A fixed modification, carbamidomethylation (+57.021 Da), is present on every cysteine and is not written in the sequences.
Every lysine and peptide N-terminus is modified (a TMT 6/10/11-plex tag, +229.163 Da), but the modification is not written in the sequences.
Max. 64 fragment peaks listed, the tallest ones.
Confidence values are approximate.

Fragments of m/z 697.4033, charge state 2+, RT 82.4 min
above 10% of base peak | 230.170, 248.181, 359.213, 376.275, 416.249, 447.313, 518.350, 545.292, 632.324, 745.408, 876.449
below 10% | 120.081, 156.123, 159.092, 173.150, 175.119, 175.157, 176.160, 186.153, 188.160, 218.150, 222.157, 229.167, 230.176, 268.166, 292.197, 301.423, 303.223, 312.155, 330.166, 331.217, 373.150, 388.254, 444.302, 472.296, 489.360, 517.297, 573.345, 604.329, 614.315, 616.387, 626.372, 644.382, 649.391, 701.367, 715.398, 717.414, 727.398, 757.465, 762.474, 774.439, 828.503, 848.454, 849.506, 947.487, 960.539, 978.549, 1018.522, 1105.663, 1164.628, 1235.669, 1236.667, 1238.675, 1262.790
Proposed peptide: WESLMAAK (99%)
Modified residues: only the fixed ones
Elemental formula: C58[13C]8H106N12[15N]2O16S
Calculated mass: 1392.7841 Da
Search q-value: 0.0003
Organism: Mus musculus
Precursor neutral mass: 1392.792 Da
Fragment assignments: 230.170 -> whole tag; 376.275 -> y(1); 632.324 -> b(3); 745.408 -> b(4); 545.292 -> b(2); 447.313 -> y(2); 416.249 -> b(1); 518.350 -> y(3); 876.449 -> b(5); 649.391 -> y(4); 388.254 -> a(1); 947.487 -> b(6); 849.506 -> y(6); 717.414 -> a(4); 517.297 -> a(2); 978.549 -> y(7); 604.329 -> a(3); 727.398 -> b(4)-H2O; 762.474 -> y(5); 159.092 -> immonium W; 1018.522 -> b(7); 848.454 -> a(5); 614.315 -> b(3)-H2O; 312.155 -> internal ESL-H2O; 960.539 -> y(7)-H2O; 330.166 -> internal ESL
Further peaks fit a co-eluting peptide: EITALAPSTMKIK (3+, m/z 697.44): 472.296 -> b(2); 489.360 -> y(2); 573.345 -> b(3); 644.382 -> b(4); 757.465 -> b(5); 828.503 -> b(6); 1262.790 -> y(7)

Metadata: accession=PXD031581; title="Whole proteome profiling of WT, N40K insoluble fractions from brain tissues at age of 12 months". The specimen is from Mus musculus. Sample details: run type: fraction series; material: hippocampus; time: 12 months of age; extract: RIPA-insoluble fraction (8 M urea, 2% SDS); tmt mix: wild type and N40K transgenic; fraction: 29. Proteins were proteolysed with trypsin. Mass spectrometer Q Exactive HF, fragmentation HCD.